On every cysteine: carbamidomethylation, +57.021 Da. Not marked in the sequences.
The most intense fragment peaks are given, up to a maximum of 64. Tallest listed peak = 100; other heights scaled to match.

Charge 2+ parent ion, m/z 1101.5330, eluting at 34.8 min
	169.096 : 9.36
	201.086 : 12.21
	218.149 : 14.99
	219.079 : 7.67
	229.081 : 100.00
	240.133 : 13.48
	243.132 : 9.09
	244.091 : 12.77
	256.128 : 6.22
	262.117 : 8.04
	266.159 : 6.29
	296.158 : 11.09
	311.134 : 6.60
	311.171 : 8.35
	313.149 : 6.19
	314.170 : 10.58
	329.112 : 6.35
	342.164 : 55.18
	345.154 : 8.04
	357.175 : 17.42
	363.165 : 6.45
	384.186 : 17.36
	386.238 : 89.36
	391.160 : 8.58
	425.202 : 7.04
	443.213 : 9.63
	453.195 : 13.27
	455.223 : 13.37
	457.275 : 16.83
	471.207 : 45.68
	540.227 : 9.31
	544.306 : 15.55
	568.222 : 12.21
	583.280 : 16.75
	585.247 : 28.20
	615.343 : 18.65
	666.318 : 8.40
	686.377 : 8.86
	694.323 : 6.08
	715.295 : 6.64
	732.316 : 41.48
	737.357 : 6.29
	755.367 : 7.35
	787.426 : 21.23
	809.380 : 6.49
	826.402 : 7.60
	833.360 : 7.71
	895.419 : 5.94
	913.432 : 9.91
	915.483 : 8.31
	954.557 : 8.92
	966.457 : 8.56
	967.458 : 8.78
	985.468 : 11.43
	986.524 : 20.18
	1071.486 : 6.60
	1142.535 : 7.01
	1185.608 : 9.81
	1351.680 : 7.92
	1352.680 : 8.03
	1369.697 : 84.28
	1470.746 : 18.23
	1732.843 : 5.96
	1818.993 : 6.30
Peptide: [+26.0157]-SDIENFTPSAQAQTAASAPAAK
Reliability: high
Monoisotopic mass: 2201.0600 Da; Precursor mass error: -3.9 ppm; Bonds covered: 16 of 21; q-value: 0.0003; Protein: Dihydrolipoamide acetyltransferase component of pyruvate dehydrogenase complex (Fjoh_1552, A5FJN7); Location: 281-302; Observed mass: 2201.051 Da; Residues the ladder does not order: S1-D2, P8-S9, A10-Q11, P19-A20, A21-K22
Assignments: 169.096 internal AP, 201.086 a2, 218.149 y2, 229.081 b2, 240.133 internal APA, 243.132 internal IE, 244.091 internal EN, 256.128 internal PSA, 262.117 internal NF, 311.171 internal APAA, 314.170 a3, 342.164 b3, 345.154 internal NFT-18, 357.175 internal IEN, 363.165 internal NFT, 384.186 internal PSAQ, 386.238 y4, 391.160 internal ENF, 443.213 a4, 453.195 b4-18, 455.223 internal PSAQA, 457.275 y5, 471.207 b4, 544.306 y6, 568.222 b5-17, 583.280 internal PSAQAQ, 585.247 b5, 615.343 y7, 686.377 y8, 715.295 b6-17, 732.316 b6, 787.426 y9, 833.360 b7, 915.483 y10, 986.524 y11, 1185.608 y13, 1351.680 y15-18, 1352.680 y15-17, 1369.697 y15, 1470.746 y16

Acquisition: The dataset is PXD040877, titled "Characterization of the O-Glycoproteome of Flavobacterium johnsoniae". Organism of origin: Flavobacterium johnsoniae UW101. Digested with trypsin. The instrument was Orbitrap Fusion Lumos.